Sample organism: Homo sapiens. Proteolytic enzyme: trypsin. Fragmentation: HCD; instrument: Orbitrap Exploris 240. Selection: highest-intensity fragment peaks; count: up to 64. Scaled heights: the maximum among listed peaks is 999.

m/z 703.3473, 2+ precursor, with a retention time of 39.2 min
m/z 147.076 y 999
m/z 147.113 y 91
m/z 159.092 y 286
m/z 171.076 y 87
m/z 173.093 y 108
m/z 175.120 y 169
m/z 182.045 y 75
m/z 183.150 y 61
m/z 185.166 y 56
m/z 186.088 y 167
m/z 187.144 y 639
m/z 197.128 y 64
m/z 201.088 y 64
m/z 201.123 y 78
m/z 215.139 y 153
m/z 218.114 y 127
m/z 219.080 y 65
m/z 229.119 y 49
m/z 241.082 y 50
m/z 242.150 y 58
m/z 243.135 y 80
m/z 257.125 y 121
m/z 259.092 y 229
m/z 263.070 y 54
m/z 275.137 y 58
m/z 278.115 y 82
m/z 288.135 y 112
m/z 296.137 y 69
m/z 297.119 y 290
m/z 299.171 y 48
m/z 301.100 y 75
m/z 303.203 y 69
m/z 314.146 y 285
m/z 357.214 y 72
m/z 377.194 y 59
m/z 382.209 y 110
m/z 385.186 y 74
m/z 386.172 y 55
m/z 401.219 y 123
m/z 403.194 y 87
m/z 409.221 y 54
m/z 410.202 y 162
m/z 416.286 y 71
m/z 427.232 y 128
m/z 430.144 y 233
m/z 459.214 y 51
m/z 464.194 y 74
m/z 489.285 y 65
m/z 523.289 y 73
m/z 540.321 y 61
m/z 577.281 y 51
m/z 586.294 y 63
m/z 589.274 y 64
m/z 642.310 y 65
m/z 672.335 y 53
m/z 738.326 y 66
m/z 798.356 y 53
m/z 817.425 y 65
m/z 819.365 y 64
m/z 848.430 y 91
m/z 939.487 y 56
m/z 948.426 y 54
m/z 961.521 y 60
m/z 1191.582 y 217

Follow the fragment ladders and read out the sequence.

Precursor record: m/z 703.3473 | charge 2+ | neutral mass 1404.680 Da.

Reading the y ions from the C-terminus, with water plus a proton (19.018) as the start:
y1 147.076: +128.058 = Q
y2 218.114: +71.038 = A
y3 275.137: +57.023 = G
y4 403.194: +128.057 = Q
y5 589.274: +186.080 = W
The whole peptide (MH+) lies 816.41 above the last y ion, matching an unread stretch

From a start of one proton (1.007), the b ions read from the N-terminal end:
b2 186.088: +185.081 = maybe A + N, or G + Q; order not shown
b3 314.146: +128.058 = Q
b4 427.232: +113.086 = L/I
b5 540.321: +113.089 = L/I
b7 817.425: +277.104 = maybe N + Y; order not shown

Result: (185.081 Da)QLL(277.104 Da)WQGAQ, incomplete where a mass is shown. Read L as L or I.

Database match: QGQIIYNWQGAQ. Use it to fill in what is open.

The gap of 185.081 is QG, calculated 185.080.
The gap of 277.104 is YN, calculated 277.106.
The peptide's calculated mass is 1404.679 Da.

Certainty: 0.99
Ion assignments: y_1 (147.076), immonium W (159.092), b_2 (186.088), y_2-NH3 (201.088), y_2 (218.114), int QI (242.150), y_3-H2O (257.125), y_3 (275.137), int YN (278.115), b_3-H2O (296.137), b_3-NH3 (297.119), int GQI (299.171), b_3 (314.146), y_4-H2O (385.186), y_4-NH3 (386.172), y_4 (403.194), b_4-H2O (409.221), b_4-NH3 (410.202), b_4 (427.232), int YNW (464.194), b_5-NH3 (523.289), b_5 (540.321), int IYNW (577.281), y_5 (589.274), b_7 (817.425)